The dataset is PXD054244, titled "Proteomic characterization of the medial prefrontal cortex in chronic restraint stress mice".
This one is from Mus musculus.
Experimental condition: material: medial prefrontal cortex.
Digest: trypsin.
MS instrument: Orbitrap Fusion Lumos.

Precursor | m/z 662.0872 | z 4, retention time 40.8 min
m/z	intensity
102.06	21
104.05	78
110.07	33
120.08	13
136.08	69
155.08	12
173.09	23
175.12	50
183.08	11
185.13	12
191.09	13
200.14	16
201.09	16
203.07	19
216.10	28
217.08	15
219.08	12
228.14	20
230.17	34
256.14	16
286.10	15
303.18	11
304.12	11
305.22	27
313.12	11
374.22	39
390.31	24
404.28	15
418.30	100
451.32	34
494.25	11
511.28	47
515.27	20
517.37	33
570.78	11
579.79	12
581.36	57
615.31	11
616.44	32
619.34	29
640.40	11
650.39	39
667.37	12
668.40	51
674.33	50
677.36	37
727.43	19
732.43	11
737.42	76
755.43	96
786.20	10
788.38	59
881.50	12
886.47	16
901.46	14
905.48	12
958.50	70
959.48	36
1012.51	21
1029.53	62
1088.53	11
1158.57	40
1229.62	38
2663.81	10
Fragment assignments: 175.12 y1 +R, 303.18 y2 +Q, 374.22 y3 +A, 511.28 y4 +H, 256.14 y4++, 674.33 y5 +Y, 788.38 y6 +N, 901.46 y7 +L, 958.50 y8 +G, 1029.53 y9 +A, 515.27 y9++, 1158.57 y10 +E, 579.79 y10++, 1229.62 y11 +A, 615.31 y11++, 418.30 b1 +[TMTpro]-L, 581.36 b2 +Y, 668.40 b3 +S, 755.43 b4 +S, 886.47 b5 +M, 1088.53 b7 +SD, 494.25 y4-NH3, 1012.51 y9-NH3, 570.78 y10-H2O++, 650.39 b3-H2O, 737.42 b4-H2O, 390.31 a1, 640.40 a3, 727.43 a4, 173.09 internal AE-CO, 183.08 internal AE-H2O, 185.13 internal LA, 191.09 internal SM-CO, 200.14 internal NL-CO, 201.09 internal AE, 203.07 internal SD, 216.10 internal TN, 217.08 internal DT, 219.08 internal SM, 228.14 internal NL, 286.10 internal SDT-H2O, 304.12 internal SDT, 102.06 E immonium, 104.05 M immonium, 110.07 H immonium, 136.08 Y immonium, 305.22 tag ion
Top hit: [TMTpro]-LYSSMSDTNLAEAGLNYHAQR
Confidence: 90%
Modified residues: a TMTpro tag on the N-terminus
Elemental formula: C107[13C]7H178N30[15N]2O38S
Share of listed intensity explained: 81%
From protein: Protein bassoon (Bsn, O88737)
Species: Mus musculus
Order not shown by the fragments: S6-D7, T8-L10